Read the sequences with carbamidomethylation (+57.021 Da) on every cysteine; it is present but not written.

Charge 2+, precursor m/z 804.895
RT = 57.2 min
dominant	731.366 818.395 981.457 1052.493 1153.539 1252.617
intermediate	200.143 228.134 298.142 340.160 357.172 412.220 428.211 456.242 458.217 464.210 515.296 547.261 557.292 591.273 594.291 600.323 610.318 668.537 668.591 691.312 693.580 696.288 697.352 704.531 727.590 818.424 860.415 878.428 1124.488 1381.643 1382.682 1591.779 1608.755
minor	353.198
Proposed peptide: NLEVTAYSPLGSSDR 0.99
Modified residues: none | Elemental formula: C68H109N19O26 | Monoisotopic mass: 1607.7791 Da | Intensity explained: 77% | Bond coverage: 8 of 14 | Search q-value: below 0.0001 | From protein: Aldo-keto reductase family 1 member A1 (AKR1A1, Q3ZCJ2) | Protein positions: 204-218 | Taxon: Bos taurus | Precursor neutral mass: 1607.775 Da | Stretches of unproven order: N1-L2, P9-G11, S12-R15
Explained peaks: 464.21 [y4], 731.37 [y7], 818.40 [y8], 981.46 [y9], 1052.49 [y10], 1153.54 [y11], 1252.62 [y12], 1381.64 [y13], 228.13 [b2], 357.17 [b3], 456.24 [b4], 557.29 [b5], 878.43 [b8], 610.32 [b6-H2O], 860.42 [b8-H2O], 200.14 [a2]

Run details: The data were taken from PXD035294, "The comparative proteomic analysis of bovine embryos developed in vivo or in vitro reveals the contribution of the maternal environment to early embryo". organism=Bos taurus. The proteins underwent trypsin digestion. Run on timsTOF.